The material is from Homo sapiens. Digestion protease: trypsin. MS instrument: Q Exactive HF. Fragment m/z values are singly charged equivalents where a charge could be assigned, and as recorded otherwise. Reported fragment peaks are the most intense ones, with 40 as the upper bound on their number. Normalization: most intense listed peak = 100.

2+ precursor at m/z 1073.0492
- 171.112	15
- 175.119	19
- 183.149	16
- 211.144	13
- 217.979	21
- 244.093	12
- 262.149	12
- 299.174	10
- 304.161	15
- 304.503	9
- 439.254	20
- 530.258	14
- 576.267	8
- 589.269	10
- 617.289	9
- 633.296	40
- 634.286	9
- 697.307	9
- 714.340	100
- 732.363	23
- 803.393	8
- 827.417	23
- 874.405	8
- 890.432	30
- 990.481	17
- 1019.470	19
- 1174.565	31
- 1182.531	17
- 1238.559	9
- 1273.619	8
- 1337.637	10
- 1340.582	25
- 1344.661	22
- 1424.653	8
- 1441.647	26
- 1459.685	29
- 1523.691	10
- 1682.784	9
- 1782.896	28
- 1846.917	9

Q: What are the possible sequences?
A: GIQPLLDAVTM[Oxidation]YLPSPEER
Conf.: 0.99

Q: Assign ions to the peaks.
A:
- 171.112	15 b2
- 175.119	19 y1
- 183.149	16 none
- 211.144	13 none
- 217.979	21 none
- 244.093	12 none
- 262.149	12 none
- 299.174	10 b3
- 304.161	15 y2
- 304.503	9 none
- 439.254	20 internal PLLD
- 530.258	14 y4
- 576.267	8 none
- 589.269	10 none
- 617.289	9 y5
- 633.296	40 none
- 634.286	9 none
- 697.307	9 y6-NH3
- 714.340	100 y6
- 732.363	23 none
- 803.393	8 none
- 827.417	23 y7
- 874.405	8 none
- 890.432	30 none
- 990.481	17 y8
- 1019.470	19 none
- 1174.565	31 y10-CH4SO
- 1182.531	17 none
- 1238.559	9 y10
- 1273.619	8 none
- 1337.637	10 y11
- 1340.582	25 none
- 1344.661	22 none
- 1424.653	8 none
- 1441.647	26 none
- 1459.685	29 none
- 1523.691	10 y13
- 1682.784	9 none
- 1782.896	28 none
- 1846.917	9 y16

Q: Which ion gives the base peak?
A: For m/z 714.340, the assignment is y6: the last 6 residues (PSPEER), charge 1+.

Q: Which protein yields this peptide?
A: Ribosome-releasing factor 2, mitochondrial (GFM2, Q969S9), residues 337 to 355.